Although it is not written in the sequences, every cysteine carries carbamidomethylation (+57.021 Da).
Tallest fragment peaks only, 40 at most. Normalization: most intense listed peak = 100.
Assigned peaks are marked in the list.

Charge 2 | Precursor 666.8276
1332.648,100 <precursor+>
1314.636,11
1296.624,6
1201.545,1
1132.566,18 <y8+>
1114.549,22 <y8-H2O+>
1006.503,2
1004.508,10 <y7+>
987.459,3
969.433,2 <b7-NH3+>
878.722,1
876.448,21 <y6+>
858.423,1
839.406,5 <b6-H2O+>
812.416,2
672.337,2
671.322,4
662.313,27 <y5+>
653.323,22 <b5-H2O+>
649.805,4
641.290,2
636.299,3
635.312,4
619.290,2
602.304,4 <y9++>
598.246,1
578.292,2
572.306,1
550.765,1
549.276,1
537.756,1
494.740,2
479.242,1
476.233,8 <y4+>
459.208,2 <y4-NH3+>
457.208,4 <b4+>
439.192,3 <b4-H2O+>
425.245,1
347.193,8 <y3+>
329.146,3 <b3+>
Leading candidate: EAQQK(hib)WEAEK
Posterior probability: 0.90
Alternatives: none
Molecular formula: C58H89N15O21; Precursor error: +3.7 ppm; Bond coverage: 7 of 9; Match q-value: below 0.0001; Protein: Leucine--tRNA ligase, cytoplasmic (Lars1, Q8BMJ2); Position in protein: 19-28; Precursor neutral mass: 1331.641 Da; Order not fixed by the main ion series: A8-K10

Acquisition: In terms of species, the sample is from Mus musculus. Sample conditions: material: kidney. Digestion of the proteins employed trypsin. Spectra were acquired on timsTOF Pro. Fragments with a clear isotope pattern were recalculated as singly charged ions.